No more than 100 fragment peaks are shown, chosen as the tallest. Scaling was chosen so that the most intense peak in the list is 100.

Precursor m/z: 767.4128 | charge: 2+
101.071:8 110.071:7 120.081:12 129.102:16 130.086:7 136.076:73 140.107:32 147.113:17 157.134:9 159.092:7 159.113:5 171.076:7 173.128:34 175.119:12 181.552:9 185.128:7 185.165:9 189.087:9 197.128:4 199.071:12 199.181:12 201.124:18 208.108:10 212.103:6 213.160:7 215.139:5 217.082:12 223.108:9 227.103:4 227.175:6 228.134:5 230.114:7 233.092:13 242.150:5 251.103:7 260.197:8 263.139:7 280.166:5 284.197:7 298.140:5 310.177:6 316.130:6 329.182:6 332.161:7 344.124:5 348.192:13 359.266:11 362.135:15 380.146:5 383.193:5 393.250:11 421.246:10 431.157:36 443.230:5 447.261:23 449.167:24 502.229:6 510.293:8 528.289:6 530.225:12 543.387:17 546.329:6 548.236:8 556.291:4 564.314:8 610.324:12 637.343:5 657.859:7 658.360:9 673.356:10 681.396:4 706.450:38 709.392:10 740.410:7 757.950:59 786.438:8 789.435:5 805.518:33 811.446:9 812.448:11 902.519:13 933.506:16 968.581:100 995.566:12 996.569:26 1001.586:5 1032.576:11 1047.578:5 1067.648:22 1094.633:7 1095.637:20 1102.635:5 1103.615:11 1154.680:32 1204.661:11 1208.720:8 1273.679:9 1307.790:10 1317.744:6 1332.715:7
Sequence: ESYSVYVYK(+56.03)VLK [fairly confident, 90%]
Elemental formula: C74H112N14O21 | Matched intensity: 40% | Backbone bonds with an ion: 10 of 11 | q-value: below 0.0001 | Neutral mass: 1532.811 Da | Stretches of unproven order: E1-S2
What each peak is: 968.581 y7 | 136.076 Y immonium | 706.450 y5 | 805.518 y6 | 1154.680 y9 | 449.167 b4-H2O | 447.261 internal VYK(+56.03) | 1067.648 y8 | 543.387 y4 | 147.113 y1 | 129.102 y1-H2O | 362.135 b3-H2O | 610.324 internal YVYK(+56.03) | 199.071 b2-H2O | 217.082 b2 | 359.266 y3 | 189.087 a2 | 548.236 b5-H2O | 260.197 y2 | 130.086 y1-NH3 | 1317.744 y10 | 546.329 internal VYK(+56.03)V | 380.146 b3

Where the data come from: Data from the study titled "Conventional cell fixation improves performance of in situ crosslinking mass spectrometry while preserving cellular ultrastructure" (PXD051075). The study covers Escherichia coli and Homo sapiens. Sample conditions: strain: A549; material: cells; treatment: 4% formaldehyde fixation; dose: 1 mM labeling reagent; time: 30 min labeling; medium: Ham's F-12K with 10% FBS. Protease for the digest: trypsin. Acquisition: HCD on Orbitrap Eclipse.